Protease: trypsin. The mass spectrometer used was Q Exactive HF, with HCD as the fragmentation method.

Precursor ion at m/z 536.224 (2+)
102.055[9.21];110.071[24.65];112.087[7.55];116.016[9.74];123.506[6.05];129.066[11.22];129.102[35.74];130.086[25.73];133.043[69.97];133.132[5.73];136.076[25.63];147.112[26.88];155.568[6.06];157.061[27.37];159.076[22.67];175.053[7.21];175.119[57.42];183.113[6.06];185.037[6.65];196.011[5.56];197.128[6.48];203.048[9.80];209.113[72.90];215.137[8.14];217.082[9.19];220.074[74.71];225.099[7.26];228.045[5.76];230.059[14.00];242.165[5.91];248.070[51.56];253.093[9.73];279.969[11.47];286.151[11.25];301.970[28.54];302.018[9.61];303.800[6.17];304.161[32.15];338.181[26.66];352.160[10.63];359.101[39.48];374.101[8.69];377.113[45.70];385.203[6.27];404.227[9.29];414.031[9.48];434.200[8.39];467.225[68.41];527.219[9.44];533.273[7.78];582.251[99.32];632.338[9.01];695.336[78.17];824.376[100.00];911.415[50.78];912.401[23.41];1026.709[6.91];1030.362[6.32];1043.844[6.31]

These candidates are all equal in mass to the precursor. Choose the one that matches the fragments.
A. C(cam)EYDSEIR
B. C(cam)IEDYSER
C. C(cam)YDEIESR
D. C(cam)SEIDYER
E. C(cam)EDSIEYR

D - C(cam)SEIDYER.

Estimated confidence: 99%
Peak labels: y1 +R at 175.119; y2 +E at 304.161; y3 +Y at 467.225; y4 +D at 582.251; y5 +I at 695.336; y6 +E at 824.376; y7 +S at 911.415; b2 +C(cam)S at 248.070; b3 +E at 377.113; y2-H2O at 286.151; b2-H2O at 230.059; b3-H2O at 359.101; a1 at 133.043; a2 at 220.074; parent-H2O^2 at 527.219; internal SE at 217.082; Imm-E at 102.055; Imm-R-NH3 at 112.087; Imm-Y at 136.076